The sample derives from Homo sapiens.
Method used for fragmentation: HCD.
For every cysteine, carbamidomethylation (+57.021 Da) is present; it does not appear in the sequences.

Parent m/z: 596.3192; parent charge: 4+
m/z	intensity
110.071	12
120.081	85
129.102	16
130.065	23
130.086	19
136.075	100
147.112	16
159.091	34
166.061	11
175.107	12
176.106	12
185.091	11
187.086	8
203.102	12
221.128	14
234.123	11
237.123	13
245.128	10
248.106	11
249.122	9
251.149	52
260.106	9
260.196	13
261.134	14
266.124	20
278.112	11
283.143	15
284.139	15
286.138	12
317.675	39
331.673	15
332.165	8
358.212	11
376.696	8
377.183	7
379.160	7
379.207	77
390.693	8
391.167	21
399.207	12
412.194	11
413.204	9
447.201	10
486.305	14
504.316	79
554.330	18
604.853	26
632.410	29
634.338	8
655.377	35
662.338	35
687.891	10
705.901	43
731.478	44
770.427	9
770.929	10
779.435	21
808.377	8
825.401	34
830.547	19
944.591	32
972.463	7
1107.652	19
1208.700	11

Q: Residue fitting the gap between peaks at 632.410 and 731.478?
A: Observed difference: 99.068. Matching residue: valine (V). Residue mass: 99.068.

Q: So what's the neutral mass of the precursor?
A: Using (m/z − 1.00728) × 4, the mass is 2381.248 Da.

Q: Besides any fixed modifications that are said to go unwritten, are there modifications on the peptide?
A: Negative.

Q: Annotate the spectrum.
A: 147.112 -> y1; 260.196 -> y2; 504.316 -> y4; 632.410 -> y5; 731.478 -> y6; 830.547 -> y7; 944.591 -> y8; 1107.652 -> y9; 554.330 -> y9^2+; 1208.700 -> y10; 604.853 -> y10^2+; 655.377 -> y11^2+; 705.901 -> y12^2+; 779.435 -> y13^2+; 251.149 -> b2; 379.207 -> b3; 662.338 -> b5; 331.673 -> b5^2+; 825.401 -> b6; 413.204 -> b6^2+; 972.463 -> b7; 129.102 -> y1-H2O; 130.086 -> y1-NH3; 486.305 -> y4-H2O; 770.427 -> y13-H2O^2+; 808.377 -> b6-NH3; 175.107 -> internal TT-CO; 185.091 -> internal TT-H2O; 203.102 -> internal TT; 221.128 -> internal FT-CO; 245.128 -> internal PF; 249.122 -> internal FT; 266.124 -> internal HQ; 278.112 -> internal YN; 284.139 -> internal PW; 358.212 -> internal PFL; 377.183 -> internal YNV; 379.160 -> internal TYN; 412.194 -> internal QPW; 447.201 -> internal PWY; 110.071 -> imm. H; 120.081 -> imm. F; 136.075 -> imm. Y; 159.091 -> imm. W; 770.929 -> y13-H2O^2+ iso1

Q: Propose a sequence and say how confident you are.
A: IHQPWYFTTTYNVVKPFLK (confident, 99%)

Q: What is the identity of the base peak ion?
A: The ion observed at m/z 136.075 is imm. Y. It represents the immonium ion of tyrosine.

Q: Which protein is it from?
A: Retinaldehyde-binding protein 1 (RLBP1, P12271), residues 241 to 259.

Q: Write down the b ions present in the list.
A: b2, b3, b5, b6 and b7.

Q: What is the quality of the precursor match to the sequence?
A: Using the theoretical m/z of 596.3216, one obtains an error of -4.0 ppm.